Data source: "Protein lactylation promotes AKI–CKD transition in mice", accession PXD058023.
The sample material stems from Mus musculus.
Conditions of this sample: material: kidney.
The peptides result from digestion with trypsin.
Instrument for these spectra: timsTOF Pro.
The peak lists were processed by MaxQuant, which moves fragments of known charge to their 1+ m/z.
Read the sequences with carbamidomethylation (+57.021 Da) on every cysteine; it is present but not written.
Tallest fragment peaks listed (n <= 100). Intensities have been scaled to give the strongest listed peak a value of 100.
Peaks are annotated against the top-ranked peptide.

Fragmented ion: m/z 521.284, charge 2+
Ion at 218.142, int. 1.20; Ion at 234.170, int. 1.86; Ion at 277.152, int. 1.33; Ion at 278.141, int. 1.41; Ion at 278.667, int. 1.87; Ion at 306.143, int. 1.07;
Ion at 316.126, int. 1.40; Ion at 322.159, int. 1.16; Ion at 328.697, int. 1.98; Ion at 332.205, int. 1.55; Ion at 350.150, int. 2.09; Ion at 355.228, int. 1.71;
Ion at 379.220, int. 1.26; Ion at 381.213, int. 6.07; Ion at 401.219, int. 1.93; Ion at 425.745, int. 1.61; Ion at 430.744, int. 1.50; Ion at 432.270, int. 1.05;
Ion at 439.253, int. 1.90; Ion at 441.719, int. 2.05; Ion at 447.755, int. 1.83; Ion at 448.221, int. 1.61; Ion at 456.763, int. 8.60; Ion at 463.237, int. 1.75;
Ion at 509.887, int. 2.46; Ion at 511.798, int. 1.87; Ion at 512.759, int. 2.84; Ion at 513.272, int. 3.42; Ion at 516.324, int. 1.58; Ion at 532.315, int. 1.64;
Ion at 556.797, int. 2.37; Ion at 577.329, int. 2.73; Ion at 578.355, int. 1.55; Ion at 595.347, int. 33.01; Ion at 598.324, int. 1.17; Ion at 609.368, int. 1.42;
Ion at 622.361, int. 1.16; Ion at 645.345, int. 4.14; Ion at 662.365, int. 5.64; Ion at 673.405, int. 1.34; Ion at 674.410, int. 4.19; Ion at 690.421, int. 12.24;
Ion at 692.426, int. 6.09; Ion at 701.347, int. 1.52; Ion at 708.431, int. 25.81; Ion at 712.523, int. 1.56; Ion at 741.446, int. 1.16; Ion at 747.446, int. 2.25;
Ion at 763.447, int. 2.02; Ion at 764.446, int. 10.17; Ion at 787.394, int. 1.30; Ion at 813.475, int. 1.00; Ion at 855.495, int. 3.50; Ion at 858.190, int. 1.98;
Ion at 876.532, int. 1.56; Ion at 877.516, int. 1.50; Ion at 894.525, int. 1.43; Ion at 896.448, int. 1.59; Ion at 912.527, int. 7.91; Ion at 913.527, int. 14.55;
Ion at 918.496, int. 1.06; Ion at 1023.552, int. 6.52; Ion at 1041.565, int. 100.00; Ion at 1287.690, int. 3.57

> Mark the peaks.
parent = 1041.565, y(4) = 595.347, y(5) = 708.431, y(5)-H2O = 690.421, y(7)^2 = 456.763, y(7) = 912.527, y(3) = 381.213, y(6) = 855.495, y(4)-H2O = 577.329, y(7)-H2O^2 = 447.755, internal-GFLK(hib) = 532.315, b(3)-H2O = 316.126, y(2)-NH3 = 277.152, a(3) = 306.143

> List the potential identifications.
1) EGFLK(hib)SFK (0.90)

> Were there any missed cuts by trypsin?
Zero.

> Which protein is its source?
Mitochondrial inner membrane protein OXA1L (Oxa1l, Q8BGA9), residues 354 to 361.

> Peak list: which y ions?
y3, y4, y5, y6 and y7.